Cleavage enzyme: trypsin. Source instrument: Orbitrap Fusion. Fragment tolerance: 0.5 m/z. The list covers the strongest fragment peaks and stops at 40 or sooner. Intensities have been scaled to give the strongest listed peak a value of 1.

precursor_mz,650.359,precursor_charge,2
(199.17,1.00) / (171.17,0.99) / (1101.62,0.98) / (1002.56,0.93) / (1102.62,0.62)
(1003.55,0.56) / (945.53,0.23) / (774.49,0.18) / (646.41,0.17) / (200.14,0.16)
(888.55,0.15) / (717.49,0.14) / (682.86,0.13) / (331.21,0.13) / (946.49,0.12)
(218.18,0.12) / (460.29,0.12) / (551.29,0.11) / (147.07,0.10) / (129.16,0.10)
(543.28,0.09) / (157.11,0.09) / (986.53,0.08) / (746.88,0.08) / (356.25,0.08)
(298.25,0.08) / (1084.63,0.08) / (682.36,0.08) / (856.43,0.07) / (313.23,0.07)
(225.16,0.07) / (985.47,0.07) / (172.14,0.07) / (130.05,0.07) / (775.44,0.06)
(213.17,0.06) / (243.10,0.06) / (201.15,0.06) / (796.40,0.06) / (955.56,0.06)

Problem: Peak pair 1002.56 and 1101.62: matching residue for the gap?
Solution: The interval measures 99.06 and matches valine (V), residue mass 99.07.

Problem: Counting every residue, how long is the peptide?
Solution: 13 residues in total.

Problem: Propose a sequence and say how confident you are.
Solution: VVVGGNGAWELAK (0.99)

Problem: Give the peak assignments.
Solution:
y1-H2O	129.16
y1	147.07
a2	171.17
b2	199.17
y2	218.18
b3	298.25
y3-H2O	313.23
y3	331.21
y4	460.29
y11^2	551.29
y5	646.41
y6	717.49
y7	774.49
y7 isotope	775.44
y8	888.55
y9	945.53
y9 isotope	946.49
y10-NH3	985.47
y10	1002.56
y10 isotope	1003.55
y11-NH3	1084.63
y11	1101.62
y11 isotope	1102.62